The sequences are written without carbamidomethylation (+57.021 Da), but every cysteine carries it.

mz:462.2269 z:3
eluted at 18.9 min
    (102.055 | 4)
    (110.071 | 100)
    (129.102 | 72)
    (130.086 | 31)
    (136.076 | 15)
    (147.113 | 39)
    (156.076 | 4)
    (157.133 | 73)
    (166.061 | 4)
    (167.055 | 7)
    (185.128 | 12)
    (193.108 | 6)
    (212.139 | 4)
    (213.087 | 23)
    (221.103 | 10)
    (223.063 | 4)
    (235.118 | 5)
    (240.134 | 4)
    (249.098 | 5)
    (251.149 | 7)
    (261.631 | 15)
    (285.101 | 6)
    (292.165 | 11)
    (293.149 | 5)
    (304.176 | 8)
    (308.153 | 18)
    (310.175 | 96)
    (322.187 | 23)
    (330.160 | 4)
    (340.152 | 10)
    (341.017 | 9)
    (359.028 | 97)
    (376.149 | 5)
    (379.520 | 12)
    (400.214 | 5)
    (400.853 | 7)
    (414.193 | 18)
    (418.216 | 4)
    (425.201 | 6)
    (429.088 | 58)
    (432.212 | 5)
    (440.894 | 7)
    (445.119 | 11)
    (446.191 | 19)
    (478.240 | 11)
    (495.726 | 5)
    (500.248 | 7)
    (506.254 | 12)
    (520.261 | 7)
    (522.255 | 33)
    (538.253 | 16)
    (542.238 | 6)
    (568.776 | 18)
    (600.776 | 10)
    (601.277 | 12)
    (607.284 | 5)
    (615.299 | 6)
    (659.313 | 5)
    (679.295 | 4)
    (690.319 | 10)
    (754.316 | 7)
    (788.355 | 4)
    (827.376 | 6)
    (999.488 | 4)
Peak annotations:
* 147.113 = y1
* 310.175 = y2
* 425.201 = y3
* 522.255 = y4
* 261.631 = y4++
* 659.313 = y5
* 330.160 = y5++
* 788.355 = y6
* 600.776 = y9++
* 400.853 = y9+++
* 185.128 = b2
* 322.187 = b3
* 432.212 = b7++
* 538.253 = b9++
* 129.102 = y1-H2O
* 130.086 = y1-NH3
* 292.165 = y2-H2O
* 293.149 = y2-NH3
* 999.488 = y8-CH4SO
* 568.776 = y9-CH4SO++
* 304.176 = b3-H2O
* 157.133 = a2
* 440.894 = prec-CH4SO+++
* 213.087 = int(PD)
* 235.118 = int(HP)
* 251.149 = int(LH)
* 285.101 = int(HM[+15.9949])
* 376.149 = int(PDY)
* 542.238 = int(HM[+15.9949]KE)
* 102.055 = immonium E
* 110.071 = immonium H
* 136.076 = immonium Y
* 601.277 = y9++ 13C
Peptide call: ALHM[+15.9949]KEHPDYK
Estimated probability: 99%
Modifications: oxidation on M4; Chemical formula: C61H93N17O18S; Calculated mass: 1383.6605 Da; Share of listed intensity explained: 64%; Backbone bonds with an ion: 8 of 10; Neutral mass: 1383.659 Da

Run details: Biological source: Homo sapiens. The sample: method: strong cation exchange fractionation; extract: strong cation exchange peptide fraction; fraction: SCX fraction X. The proteins were cleaved with trypsin. Fragmentation type: HCD.